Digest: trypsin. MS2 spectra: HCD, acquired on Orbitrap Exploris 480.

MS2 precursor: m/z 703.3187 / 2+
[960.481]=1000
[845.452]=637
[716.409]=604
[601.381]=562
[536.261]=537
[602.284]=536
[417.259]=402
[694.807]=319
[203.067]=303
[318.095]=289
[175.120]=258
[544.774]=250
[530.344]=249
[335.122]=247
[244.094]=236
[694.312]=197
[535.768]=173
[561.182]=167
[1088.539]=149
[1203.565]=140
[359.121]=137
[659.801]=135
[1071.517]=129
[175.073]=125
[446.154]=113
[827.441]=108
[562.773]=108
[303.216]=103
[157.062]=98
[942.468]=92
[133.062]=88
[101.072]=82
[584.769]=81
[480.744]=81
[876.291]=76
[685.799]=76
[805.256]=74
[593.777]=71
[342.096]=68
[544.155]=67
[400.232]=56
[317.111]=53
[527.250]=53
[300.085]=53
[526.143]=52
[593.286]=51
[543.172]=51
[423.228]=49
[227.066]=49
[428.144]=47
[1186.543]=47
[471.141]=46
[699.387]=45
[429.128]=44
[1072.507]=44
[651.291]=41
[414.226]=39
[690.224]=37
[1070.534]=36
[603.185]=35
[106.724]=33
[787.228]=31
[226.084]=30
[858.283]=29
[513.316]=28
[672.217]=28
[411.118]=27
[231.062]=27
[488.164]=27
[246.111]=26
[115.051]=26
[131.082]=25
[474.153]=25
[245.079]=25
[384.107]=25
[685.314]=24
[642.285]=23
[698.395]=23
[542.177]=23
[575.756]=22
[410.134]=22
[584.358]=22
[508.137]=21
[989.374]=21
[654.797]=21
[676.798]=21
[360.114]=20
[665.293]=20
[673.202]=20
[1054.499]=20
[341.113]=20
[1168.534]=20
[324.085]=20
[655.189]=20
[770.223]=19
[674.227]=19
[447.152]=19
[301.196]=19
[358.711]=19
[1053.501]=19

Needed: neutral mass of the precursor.
It comes to 1404.623 Da, via (m/z − 1.00728) × 2.

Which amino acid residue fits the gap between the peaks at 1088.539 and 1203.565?
The match is aspartate (D): gap 115.026, residue mass 115.027.

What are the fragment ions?
101.072  imm. Q
175.073  a2
175.120  y1
203.067  b2
227.066  int DE-H2O
231.062  int DD
244.094  int DQ
245.079  int DE
300.085  b3-H2O
303.216  y2
318.095  b3
358.711  y6++
359.121  int DDQ
400.232  y3-NH3
414.226  y7-H2O++
417.259  y3
423.228  y7++
428.144  b4-H2O
429.128  b4-NH3
446.154  b4
474.153  int DDQD
480.744  y8++
488.164  int DQDE
513.316  y4-NH3
530.344  y4
535.768  y9-H2O++
536.261  y9-NH3++
543.172  b5-H2O
544.155  b5-NH3
544.774  y9++
561.182  b5
584.358  y5-NH3
593.286  y10-H2O++
593.777  y10-NH3++
601.381  y5
602.284  y10++
651.291  y11-NH3++
659.801  y11++
672.217  b6-H2O
673.202  b6-NH3
690.224  b6
694.312  prec-H2O++
694.807  prec-NH3++
698.395  y6-H2O
699.387  y6-NH3
716.409  y6
805.256  b7
827.441  y7-H2O
845.452  y7
858.283  b8-H2O
876.291  b8
942.468  y8-H2O
960.481  y8
989.374  b9
1070.534  y9-H2O
1071.517  y9-NH3
1088.539  y9
1186.543  y10-NH3
1203.565  y10

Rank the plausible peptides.
- SDDQDEDAINKR (confidence 99%)